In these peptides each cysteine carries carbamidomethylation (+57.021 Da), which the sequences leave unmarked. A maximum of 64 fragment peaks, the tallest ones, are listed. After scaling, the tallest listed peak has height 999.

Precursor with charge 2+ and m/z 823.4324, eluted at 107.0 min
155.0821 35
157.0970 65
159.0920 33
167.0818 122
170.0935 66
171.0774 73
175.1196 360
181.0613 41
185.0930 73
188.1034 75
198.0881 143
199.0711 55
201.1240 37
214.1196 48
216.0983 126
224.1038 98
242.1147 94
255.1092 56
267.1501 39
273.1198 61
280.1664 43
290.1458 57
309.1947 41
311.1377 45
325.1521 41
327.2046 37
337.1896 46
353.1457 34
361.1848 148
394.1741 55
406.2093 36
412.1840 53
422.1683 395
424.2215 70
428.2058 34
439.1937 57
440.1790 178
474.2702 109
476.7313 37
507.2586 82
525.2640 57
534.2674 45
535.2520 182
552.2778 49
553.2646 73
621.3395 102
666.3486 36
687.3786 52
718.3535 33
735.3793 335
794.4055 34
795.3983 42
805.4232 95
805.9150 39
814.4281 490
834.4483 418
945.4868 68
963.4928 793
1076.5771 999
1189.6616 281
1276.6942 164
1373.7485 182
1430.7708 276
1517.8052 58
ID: QSGPSLLEVNFLADR
ID confidence: 0.99
Mods: none
Molecular formula: C72H116N20O24
Error: +1.9 ppm
Matched intensity: 79%
Bond coverage: 14 of 14
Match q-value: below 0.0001
Stretches of unproven order: none
What each peak is:
1076.5771: y9
963.4928: y8
814.4281: p-H2O(2+)
834.4483: y7
175.1196: y1
735.3793: y6
1189.6616: y10
1430.7708: y13
1373.7485: y12
440.1790: b5-NH3
1276.6942: y11
361.1848: y3
198.0881: b2-H2O
216.0983: b2
167.0818: int PS-H2O
474.2702: y4
621.3395: y5
224.1038: int SGP-H2O
242.1147: int SGP
188.1034: a2
553.2646: b6-NH3
185.0930: int PS
945.4868: y8-H2O
157.0970: int PS-CO
273.1198: b3
1517.8052: y14
290.1458: y2
439.1937: b5-H2O
255.1092: b3-H2O
199.0711: b2-NH3
687.3786: y12(2+)
552.2778: b6-H2O
214.1196: int VN
795.3983: b8-NH3
201.1240: int SL
666.3486: b7-NH3
155.0821: int GP
353.1457: b4-NH3
794.4055: b8-H2O
718.3535: y6-NH3

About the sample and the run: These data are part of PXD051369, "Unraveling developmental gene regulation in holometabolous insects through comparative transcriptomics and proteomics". The analysed material came from Bombyx mori. Sample conditions: material: whole animal; time: pupa, day 3 post-pupation; stage: pupa. Enzyme used for proteolysis: trypsin. The spectra come from Orbitrap Exploris 480, and fragmentation was by HCD.